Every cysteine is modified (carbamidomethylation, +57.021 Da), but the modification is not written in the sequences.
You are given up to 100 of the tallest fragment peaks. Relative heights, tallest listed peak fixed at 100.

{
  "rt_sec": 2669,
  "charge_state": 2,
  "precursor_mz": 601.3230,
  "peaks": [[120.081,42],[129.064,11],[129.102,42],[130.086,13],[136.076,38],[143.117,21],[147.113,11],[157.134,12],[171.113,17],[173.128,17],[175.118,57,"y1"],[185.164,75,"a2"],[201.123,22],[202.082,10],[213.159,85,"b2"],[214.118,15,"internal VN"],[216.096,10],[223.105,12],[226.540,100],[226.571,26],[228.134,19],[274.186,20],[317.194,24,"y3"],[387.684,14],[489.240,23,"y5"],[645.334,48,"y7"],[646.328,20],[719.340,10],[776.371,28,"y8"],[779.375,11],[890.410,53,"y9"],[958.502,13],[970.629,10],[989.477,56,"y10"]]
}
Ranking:
* IVVNMGVGDAAR [very strong]
Cleavages seen: 7 of 11; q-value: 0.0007; Neutral mass: 1200.631 Da; Residues whose order the peaks leave open: I1-V2, G6-V7, G8-D9

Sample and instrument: Experimental condition: material: tomb wall material. Enzymatic digestion was performed using trypsin. The fragmentation method was HCD, and the measurements were made on Orbitrap Exploris 480.